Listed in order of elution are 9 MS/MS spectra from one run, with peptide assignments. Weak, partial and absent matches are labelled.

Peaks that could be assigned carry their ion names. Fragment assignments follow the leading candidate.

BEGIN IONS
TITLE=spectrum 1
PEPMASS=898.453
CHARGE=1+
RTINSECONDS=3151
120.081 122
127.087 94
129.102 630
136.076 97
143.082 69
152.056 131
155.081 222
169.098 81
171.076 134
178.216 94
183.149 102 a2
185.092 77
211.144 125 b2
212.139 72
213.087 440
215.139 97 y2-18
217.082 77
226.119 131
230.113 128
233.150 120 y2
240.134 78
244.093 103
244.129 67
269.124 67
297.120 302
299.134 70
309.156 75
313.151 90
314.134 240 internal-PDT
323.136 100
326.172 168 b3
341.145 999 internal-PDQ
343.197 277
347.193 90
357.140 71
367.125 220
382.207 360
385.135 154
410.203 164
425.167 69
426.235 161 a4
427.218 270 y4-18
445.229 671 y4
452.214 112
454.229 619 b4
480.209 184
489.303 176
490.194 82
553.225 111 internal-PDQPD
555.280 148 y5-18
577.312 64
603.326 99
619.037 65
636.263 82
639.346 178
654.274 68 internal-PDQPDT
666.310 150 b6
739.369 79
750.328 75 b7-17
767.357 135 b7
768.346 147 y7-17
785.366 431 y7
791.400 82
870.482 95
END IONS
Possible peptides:
- IPDQPDTL | 0.95
Modifications: none
Molecular formula: C39H63N9O15
Intensity explained: 44%
Precursor neutral mass: 897.446 Da
Order not fixed by the main ion series: P5-D6

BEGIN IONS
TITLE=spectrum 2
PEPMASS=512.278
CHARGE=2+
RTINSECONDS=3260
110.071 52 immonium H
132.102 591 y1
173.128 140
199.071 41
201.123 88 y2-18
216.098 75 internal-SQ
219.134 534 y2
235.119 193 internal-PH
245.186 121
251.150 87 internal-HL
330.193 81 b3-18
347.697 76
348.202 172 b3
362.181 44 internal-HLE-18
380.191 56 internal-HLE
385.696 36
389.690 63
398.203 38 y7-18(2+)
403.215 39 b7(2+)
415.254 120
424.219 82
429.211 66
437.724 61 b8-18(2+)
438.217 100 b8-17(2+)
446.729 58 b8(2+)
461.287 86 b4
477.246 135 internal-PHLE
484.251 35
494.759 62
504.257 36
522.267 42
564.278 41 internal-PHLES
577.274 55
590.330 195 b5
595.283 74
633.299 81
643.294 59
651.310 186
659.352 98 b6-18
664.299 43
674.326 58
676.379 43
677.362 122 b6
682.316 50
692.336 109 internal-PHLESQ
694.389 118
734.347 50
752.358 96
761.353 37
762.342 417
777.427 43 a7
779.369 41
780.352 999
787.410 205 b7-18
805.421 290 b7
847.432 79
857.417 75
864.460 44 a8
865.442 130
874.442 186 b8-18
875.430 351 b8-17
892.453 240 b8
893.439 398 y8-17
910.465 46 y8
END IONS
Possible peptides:
- LPHLESQSL | 0.95
Modifications: none
Molecular formula: C45H74N12O15
Intensity explained: 57%
Precursor neutral mass: 1022.541 Da
Order not fixed by the main ion series: P2-H3

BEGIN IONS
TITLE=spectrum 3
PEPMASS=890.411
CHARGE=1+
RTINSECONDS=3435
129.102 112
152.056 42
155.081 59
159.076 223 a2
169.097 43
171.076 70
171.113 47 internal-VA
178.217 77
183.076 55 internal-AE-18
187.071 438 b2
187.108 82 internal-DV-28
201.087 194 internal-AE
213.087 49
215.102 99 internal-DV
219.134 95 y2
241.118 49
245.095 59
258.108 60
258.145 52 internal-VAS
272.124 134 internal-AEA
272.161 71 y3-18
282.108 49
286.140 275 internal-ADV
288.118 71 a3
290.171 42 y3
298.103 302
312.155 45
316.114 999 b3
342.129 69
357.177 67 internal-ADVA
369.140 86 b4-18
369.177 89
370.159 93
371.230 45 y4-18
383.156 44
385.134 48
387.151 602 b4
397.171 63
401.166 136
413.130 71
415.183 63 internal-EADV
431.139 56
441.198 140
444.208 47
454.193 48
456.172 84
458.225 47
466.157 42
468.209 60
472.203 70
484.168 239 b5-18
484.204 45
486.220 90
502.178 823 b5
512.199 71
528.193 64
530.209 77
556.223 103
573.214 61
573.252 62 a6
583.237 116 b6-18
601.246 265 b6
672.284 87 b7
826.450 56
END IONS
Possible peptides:
- DAEADVASL | 0.95
Modifications: none
Molecular formula: C36H59N9O17
Intensity explained: 66%
Precursor neutral mass: 889.404 Da
Order not fixed by the main ion series: D1-A2, S8-L9

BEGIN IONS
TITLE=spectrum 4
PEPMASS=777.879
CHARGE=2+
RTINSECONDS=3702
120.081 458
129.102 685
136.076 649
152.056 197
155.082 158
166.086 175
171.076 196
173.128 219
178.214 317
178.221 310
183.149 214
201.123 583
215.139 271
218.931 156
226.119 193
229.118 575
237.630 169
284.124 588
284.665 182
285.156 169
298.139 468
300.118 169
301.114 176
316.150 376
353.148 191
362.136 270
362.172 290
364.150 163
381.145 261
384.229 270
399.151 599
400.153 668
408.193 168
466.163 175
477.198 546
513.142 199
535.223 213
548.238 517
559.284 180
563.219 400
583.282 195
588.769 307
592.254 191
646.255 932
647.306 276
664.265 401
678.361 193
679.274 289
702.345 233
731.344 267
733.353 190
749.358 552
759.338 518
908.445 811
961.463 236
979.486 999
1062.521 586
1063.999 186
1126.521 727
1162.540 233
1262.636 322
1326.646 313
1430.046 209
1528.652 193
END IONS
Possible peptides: no reliable match
Precursor neutral mass: 1553.743 Da

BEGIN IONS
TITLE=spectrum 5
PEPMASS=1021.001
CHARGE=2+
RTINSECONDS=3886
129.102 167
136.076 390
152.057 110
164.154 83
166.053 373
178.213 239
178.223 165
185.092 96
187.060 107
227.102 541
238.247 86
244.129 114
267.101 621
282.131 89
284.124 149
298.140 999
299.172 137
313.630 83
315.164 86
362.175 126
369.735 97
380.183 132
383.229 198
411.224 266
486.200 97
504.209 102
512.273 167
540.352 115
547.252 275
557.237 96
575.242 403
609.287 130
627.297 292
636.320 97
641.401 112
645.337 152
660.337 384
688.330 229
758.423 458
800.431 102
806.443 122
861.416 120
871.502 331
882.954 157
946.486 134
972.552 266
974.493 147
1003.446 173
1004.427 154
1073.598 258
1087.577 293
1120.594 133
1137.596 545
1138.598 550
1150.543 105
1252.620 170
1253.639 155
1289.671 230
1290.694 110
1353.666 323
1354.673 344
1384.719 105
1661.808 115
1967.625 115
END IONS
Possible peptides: no reliable match
Precursor neutral mass: 2039.987 Da

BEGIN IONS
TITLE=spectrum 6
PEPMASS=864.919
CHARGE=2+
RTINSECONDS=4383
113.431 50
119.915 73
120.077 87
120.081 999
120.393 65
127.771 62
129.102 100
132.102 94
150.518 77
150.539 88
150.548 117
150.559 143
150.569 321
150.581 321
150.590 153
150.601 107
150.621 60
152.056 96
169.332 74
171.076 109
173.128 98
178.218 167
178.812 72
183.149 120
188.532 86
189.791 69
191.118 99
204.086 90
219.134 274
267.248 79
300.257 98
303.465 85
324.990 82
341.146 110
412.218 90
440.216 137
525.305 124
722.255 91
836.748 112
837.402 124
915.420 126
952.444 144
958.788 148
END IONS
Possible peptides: no reliable match
Precursor neutral mass: 1727.823 Da

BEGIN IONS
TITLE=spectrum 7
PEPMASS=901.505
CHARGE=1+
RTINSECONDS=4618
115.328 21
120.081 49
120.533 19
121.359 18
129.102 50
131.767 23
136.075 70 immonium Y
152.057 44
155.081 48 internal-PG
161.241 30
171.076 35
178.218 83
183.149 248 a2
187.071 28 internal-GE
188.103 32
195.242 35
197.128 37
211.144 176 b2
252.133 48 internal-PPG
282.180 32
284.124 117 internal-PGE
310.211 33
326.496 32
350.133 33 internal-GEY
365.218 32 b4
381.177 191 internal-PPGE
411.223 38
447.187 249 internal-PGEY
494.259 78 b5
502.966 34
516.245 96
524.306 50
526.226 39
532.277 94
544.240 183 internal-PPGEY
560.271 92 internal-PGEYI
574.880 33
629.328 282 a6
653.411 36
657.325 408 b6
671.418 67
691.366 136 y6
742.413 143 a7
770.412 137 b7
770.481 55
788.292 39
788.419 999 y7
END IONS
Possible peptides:
- LPPGEYIL | 0.70
- LPPGEYII | 0.20
I/L variants: identical fragment masses.
Precursor neutral mass: 900.498 Da

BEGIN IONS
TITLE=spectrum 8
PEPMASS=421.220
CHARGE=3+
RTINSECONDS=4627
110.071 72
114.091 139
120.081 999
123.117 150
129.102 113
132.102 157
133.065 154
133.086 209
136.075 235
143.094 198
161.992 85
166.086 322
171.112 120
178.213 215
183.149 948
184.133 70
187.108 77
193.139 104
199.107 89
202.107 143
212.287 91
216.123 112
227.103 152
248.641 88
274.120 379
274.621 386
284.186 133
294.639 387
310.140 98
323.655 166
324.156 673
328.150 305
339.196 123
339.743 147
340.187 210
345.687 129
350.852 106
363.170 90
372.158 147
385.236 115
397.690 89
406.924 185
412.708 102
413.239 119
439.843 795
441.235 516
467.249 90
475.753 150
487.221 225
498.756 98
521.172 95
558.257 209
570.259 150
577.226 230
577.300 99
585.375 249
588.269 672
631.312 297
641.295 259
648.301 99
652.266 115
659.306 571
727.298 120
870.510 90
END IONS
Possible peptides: unassigned
Precursor neutral mass: 1260.638 Da

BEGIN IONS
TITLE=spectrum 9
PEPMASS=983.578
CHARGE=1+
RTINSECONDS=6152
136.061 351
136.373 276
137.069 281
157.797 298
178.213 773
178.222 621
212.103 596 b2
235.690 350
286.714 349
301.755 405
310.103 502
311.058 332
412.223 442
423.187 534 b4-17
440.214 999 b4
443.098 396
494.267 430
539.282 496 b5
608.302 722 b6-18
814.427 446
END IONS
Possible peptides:
- NPDLVSLLL | 0.80
Precursor neutral mass: 982.571 Da

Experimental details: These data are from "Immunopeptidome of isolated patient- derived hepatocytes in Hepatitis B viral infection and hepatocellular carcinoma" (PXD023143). The analysed material came from Homo sapiens. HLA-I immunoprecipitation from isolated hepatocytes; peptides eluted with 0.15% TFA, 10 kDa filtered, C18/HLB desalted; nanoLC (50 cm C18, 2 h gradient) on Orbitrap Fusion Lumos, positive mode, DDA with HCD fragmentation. No digest: the peptides were measured without adding a protease. Fragmentation by HCD; spectra measured on Orbitrap Fusion Lumos.